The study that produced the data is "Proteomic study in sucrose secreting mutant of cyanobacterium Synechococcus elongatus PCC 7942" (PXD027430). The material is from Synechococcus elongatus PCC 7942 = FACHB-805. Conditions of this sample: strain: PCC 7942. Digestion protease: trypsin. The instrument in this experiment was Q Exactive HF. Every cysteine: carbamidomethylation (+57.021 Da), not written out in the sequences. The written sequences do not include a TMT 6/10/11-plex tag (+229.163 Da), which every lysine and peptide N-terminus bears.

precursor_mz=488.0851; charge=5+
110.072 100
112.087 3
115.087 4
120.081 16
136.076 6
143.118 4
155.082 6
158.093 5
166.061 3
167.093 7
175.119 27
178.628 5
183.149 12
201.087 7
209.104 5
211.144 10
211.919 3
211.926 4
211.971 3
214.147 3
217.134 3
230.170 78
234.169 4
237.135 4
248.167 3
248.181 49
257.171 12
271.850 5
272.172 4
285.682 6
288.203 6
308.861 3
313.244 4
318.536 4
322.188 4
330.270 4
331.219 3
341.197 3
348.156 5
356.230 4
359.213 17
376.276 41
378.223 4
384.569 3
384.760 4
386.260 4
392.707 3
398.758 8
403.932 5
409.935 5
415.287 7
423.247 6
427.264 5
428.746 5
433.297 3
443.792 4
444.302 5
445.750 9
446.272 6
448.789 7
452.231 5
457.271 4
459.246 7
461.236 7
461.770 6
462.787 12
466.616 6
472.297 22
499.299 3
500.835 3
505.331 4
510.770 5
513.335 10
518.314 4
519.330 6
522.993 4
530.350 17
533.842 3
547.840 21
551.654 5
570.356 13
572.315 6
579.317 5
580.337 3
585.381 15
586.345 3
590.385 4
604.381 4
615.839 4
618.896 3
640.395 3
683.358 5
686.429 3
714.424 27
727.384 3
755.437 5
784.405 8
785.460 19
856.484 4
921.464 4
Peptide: EILEAHKGPFTGQGHK [0.99]
PTMs: only the fixed ones
Error: -0.1 ppm
Explained intensity: 48%
Protein's organism: Synechococcus elongatus
Order not shown by the fragments: H6-K7, P9-F10
Explained peaks: {"376.276": "y_1", "513.335": "y_2", "257.171": "y_2^2", "570.356": "y_3", "285.682": "y_3^2", "755.437": "y_5", "378.223": "y_5^2", "856.484": "y_6", "428.746": "y_6^2", "579.317": "y_9^2", "359.213": "b_1", "472.297": "b_2", "585.381": "b_3", "714.424": "b_4", "785.460": "b_5", "640.395": "b_7^2", "427.264": "b_7^3", "446.272": "b_8^3", "580.337": "b_12^3", "341.197": "y_4-NH3^2", "331.219": "a_1", "444.302": "a_2", "686.429": "a_4", "110.072": "imm(H)", "120.081": "imm(F)", "230.170": "cleaved tag"}